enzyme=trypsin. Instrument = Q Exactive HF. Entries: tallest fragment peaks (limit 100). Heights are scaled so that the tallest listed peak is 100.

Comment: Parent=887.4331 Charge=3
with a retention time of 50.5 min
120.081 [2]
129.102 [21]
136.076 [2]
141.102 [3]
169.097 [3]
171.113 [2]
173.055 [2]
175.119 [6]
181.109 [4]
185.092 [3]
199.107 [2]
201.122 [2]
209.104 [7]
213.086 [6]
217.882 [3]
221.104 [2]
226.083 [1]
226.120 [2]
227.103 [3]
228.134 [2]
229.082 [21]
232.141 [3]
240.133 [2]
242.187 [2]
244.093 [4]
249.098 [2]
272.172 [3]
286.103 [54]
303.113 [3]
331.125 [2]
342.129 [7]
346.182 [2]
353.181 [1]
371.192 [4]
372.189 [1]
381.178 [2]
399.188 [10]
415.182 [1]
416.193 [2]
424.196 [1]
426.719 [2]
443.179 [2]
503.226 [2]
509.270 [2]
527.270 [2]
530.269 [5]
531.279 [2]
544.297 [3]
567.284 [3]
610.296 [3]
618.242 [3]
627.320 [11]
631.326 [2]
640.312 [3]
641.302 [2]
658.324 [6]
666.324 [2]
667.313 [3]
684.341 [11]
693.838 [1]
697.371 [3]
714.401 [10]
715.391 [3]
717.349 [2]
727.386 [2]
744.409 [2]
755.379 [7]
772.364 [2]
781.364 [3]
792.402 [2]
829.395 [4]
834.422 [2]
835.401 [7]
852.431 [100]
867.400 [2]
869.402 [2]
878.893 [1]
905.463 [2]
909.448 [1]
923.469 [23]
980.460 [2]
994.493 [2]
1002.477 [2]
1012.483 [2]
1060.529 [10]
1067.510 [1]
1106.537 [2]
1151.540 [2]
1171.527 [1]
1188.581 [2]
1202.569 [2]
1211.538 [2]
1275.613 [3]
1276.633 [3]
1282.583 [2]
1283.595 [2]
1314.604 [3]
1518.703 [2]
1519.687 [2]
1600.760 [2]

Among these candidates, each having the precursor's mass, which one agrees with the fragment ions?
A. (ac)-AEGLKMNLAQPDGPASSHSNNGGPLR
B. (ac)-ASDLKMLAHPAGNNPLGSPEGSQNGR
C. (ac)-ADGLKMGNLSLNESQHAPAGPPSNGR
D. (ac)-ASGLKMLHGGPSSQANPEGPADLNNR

Final answer: C, (ac)-ADGLKMGNLSLNESQHAPAGPPSNGR. b and y ions with a match: 3 for A, 3 for B, 21 for C and 3 for D.

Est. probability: 0.99
Peak labels: y1 at 175.12, y2 at 232.14, y3 at 346.18, y5 at 530.27, y6 at 627.32, y7 at 684.34, y8 at 755.38, y9 at 852.43, y9 2+ at 426.72, y10 at 923.47, y11 at 1060.53, y12 at 1188.58, y13 at 1275.61, y15 at 1518.70, y21 2+ at 1067.51, y23 3+ at 792.40, b2 at 229.08, b3 at 286.10, b4 at 399.19, b6 at 658.32, b8 at 829.40, b15 at 1600.76, y4-NH3 at 416.19, y6-NH3 at 610.30, y7-H2O at 666.32, y7-NH3 at 667.31, y9-H2O at 834.42, y9-NH3 at 835.40, y10-H2O at 905.46, y14-H2O 2+ at 693.84, b4-H2O at 381.18, b5-H2O at 509.27, b6-H2O at 640.31, b6-NH3 at 641.30, b10-NH3 at 1012.48, b19-NH3 2+ at 980.46, a4 at 371.19, int. AP-CO at 141.10, int. AP at 169.10, int. GL at 171.11, int. DG at 173.06, int. HA-CO at 181.11, int. PS at 185.09, int. LS at 201.12, int. HA at 209.10, int. NE-H2O at 226.08, int. PAG at 226.12, int. NL at 228.13, int. APA at 240.13, int. LK at 242.19, int. NE at 244.09, int. MGN at 303.11, int. NES at 331.13, int. GNLS at 372.19, int. SQHA at 424.20